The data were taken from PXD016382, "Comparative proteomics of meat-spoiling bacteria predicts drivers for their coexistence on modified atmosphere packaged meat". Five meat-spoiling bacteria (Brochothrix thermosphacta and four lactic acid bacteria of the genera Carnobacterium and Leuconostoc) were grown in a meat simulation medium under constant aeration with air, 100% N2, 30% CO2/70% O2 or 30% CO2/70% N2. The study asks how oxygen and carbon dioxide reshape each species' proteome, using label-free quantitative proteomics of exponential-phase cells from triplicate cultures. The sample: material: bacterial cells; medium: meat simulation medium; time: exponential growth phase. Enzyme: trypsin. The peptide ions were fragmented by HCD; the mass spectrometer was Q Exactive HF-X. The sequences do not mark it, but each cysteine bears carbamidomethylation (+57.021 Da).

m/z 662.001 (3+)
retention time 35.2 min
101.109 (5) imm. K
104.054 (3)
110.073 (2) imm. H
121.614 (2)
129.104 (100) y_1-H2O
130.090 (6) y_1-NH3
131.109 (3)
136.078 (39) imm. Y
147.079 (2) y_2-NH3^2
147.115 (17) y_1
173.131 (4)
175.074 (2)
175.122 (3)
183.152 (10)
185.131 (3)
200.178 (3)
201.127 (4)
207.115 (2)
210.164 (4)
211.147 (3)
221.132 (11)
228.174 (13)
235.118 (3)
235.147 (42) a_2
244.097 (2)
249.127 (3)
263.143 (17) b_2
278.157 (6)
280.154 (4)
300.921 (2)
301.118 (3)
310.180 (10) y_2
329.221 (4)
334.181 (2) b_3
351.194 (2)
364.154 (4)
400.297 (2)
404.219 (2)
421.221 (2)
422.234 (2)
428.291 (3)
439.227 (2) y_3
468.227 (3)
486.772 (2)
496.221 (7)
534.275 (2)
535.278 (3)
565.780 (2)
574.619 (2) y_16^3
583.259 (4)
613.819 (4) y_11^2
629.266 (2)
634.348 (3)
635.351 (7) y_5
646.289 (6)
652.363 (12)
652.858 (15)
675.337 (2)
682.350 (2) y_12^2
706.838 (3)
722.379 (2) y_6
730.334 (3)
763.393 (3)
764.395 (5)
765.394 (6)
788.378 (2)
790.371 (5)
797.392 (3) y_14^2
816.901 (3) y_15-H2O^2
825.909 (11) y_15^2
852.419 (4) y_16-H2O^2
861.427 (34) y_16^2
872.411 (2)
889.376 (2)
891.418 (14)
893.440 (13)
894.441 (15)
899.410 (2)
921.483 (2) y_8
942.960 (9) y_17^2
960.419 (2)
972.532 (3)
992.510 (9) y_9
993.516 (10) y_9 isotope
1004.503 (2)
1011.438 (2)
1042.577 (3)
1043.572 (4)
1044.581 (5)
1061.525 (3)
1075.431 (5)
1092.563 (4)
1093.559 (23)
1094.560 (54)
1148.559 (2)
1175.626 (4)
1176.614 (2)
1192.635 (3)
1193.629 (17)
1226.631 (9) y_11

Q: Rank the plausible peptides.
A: VYAGTEHPHAAQSPVEYK (0.99)